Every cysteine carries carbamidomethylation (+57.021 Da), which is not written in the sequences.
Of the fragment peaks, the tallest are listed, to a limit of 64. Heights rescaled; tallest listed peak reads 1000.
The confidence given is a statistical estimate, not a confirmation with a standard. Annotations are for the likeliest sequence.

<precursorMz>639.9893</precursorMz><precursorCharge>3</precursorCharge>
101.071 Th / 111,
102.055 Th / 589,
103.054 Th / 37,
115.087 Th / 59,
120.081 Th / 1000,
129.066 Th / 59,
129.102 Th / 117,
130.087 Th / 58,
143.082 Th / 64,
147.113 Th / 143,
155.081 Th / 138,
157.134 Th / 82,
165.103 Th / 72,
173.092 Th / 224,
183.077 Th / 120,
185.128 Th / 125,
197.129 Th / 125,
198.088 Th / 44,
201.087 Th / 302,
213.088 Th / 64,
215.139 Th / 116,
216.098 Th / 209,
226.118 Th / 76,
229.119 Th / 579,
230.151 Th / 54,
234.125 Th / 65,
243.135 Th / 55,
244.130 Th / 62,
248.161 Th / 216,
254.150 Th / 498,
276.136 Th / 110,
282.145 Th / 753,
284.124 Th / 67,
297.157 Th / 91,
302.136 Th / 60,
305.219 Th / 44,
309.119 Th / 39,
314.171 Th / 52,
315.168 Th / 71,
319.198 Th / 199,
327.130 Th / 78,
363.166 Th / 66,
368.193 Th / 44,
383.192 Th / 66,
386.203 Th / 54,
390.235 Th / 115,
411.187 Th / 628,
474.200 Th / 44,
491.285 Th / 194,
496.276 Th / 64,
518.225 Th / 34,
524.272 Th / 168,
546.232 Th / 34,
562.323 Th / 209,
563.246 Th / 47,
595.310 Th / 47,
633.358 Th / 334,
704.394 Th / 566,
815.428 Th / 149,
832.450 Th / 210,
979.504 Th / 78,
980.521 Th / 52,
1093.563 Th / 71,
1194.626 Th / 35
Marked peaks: 101.071 -> immonium Q | 102.055 -> immonium E | 115.087 -> AA-CO internal | 120.081 -> immonium F | 129.102 -> y1-H2O | 130.087 -> y1-NH3 | 143.082 -> AA internal | 147.113 -> y1 | 155.081 -> a2 | 157.134 -> IA-CO internal | 173.092 -> AT internal | 183.077 -> b2 | 185.128 -> IA internal | 198.088 -> TN-H2O internal | 201.087 -> AE internal | 215.139 -> EI-CO internal | 216.098 -> TN internal | 226.118 -> AAT-H2O internal | 229.119 -> VE internal | 230.151 -> y2-H2O | 243.135 -> EI internal | 244.130 -> AAT internal | 248.161 -> y2 | 254.150 -> a3 | 276.136 -> FQ internal | 282.145 -> b3 | 284.124 -> AET-H2O internal | 302.136 -> AET internal | 314.171 -> EIA internal | 315.168 -> AAAT internal | 319.198 -> y3 | 363.166 -> TNF internal | 383.192 -> a4 | 390.235 -> y4 | 411.187 -> b4 | 491.285 -> y5 | 496.276 -> a5 | 524.272 -> b5 | 562.323 -> y6 | 595.310 -> b6 | 633.358 -> y7 | 704.394 -> y8 | 815.428 -> y9-NH3 | 832.450 -> y9 | 1093.563 -> y11
Candidate sequences:
1) [-17.0265]-QAVEIAETNFQAAATAATK: near certain
Error: -1.0 ppm
Explained intensity: 89%
Bond coverage: 15 of 18
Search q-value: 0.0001
Species: Cupriavidus necator

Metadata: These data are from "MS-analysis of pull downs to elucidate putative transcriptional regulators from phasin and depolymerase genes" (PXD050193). Origin (species): Cupriavidus necator H16. Experimental condition: strain: Re2058/pCB113 (derived from H16); material: promoter pull-down eluate from crude protein extract; medium: mineral salts medium with canola oil and urea; treatment: promoter DNA pull-down. The peptides result from digestion with trypsin. Instrument used: Q Exactive HF. Multiply charged fragments may be listed at their singly charged m/z, since the data were charge-deconvoluted.